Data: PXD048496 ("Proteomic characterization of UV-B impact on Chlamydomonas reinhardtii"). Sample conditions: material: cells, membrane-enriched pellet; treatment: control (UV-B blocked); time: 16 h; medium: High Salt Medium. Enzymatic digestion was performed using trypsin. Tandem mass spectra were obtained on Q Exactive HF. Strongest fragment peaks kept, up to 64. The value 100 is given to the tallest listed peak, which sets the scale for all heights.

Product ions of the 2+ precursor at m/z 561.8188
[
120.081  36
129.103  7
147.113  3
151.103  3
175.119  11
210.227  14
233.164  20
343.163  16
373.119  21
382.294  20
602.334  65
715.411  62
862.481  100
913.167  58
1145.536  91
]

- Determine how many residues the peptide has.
  9 residues in total.

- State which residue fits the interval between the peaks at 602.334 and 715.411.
  Subtraction gives 113.077, which matches the residue mass of leucine or isoleucine (L/I) (113.084).

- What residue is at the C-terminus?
  The residue is arginine (R).

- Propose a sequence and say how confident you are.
  FLFLGQEIR - 99%

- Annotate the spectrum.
  120.081 -> immonium F | 175.119 -> y(1) | 233.164 -> a(2) | 602.334 -> y(5) | 715.411 -> y(6) | 862.481 -> y(7)

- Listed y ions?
  y1, y5, y6 and y7.